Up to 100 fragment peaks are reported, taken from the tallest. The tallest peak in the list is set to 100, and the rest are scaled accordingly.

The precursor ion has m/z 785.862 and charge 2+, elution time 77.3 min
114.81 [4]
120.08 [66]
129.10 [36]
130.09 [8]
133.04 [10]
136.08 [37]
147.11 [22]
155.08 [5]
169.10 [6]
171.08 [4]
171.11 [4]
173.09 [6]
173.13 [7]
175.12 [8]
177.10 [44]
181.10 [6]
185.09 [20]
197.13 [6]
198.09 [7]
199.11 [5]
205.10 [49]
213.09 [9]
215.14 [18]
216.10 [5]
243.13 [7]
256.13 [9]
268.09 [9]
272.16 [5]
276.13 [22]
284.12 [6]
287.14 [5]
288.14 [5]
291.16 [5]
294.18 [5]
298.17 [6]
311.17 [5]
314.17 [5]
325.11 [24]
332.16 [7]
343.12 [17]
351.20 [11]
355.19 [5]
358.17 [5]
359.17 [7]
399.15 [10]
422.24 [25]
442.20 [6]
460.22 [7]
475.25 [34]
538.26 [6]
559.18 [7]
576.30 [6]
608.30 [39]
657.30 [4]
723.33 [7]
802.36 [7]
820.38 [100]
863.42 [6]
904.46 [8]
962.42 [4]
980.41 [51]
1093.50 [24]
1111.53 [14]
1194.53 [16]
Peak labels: y1+ = 147.11 | y2+ = 294.18 | y3+ = 351.20 | y4+ = 422.24 | y6+ = 608.30 | y7+ = 723.33 | y8+ = 820.38 | y9+ = 980.41 | y10+ = 1093.50 | y11+ = 1194.53 | b2+ = 205.10 | b3+ = 276.13 | y1-H2O+ = 129.10 | y1-NH3+ = 130.09 | y8-H2O+ = 802.36 | b4-H2O+ = 359.17 | b5-H2O+ = 460.22 | a2+ = 177.10 | int AT-H2O = 155.08 | int AT = 173.09 | int PD-CO = 185.09 | int TL-H2O = 197.13 | int PD = 213.09 | int TL = 215.14 | int PDGE = 399.15 | imm F = 120.08 | imm C(cam) = 133.04
Top hit: GFATTLC[+57.0215]PDGEAGFK
Posterior probability: 99%
Other candidates: none in contention
Bond coverage: 12 of 14; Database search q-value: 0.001; Observed mass: 1569.709 Da; Residues the ladder does not order: G1-F2, G10-E11

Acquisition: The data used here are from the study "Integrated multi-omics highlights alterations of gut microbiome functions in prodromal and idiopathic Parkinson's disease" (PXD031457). Experimental condition: organism: human gut metagenome; material: feces. Digestion protease: trypsin. The measurements were made on Q Exactive HF.